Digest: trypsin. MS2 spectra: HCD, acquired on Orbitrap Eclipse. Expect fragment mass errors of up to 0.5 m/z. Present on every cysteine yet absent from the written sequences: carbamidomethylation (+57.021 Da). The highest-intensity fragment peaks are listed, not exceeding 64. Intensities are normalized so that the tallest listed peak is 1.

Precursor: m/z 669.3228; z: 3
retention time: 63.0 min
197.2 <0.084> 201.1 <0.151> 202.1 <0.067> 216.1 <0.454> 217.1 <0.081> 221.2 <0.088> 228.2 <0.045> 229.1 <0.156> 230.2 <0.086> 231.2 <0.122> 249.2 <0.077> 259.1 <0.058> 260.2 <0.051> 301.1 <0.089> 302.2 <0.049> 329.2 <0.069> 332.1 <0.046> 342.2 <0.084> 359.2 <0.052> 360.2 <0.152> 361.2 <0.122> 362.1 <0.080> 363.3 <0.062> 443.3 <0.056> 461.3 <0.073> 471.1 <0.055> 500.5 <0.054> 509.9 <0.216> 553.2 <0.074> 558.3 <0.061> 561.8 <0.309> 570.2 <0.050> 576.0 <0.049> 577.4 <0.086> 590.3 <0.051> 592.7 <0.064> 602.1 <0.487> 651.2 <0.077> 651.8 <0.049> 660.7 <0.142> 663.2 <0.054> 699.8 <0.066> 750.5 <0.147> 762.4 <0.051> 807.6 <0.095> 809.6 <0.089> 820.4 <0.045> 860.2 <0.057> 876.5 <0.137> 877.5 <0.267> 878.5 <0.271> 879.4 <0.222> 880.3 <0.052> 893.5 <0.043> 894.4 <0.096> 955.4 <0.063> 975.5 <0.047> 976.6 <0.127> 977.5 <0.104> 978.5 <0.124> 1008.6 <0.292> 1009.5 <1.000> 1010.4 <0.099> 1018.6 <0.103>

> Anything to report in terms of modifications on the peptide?
No, there is none to report.

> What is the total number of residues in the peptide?
It contains 17 residues.

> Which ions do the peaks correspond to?
231.2 [a2 or y2-NH3], 259.1 [b2], 332.1 [a3], 342.2 [b3-H2O], 360.2 [b3], 509.9 [y8^2], 553.2 [y9^2], 590.3 [b5-H2O], 602.1 [y10^2], 699.8 [y12^2], 750.5 [y13^2], 1018.6 [y8]

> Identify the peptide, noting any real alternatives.
1. EETFTPVPSPHYMEITK (confidence 99%)

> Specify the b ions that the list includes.
b2 and b3.

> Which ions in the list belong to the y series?
y8, y9, y10, y12 and y13.

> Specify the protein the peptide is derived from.
DNA replication complex GINS protein PSF2 (Gins2, Q9D600), residues 81 to 97.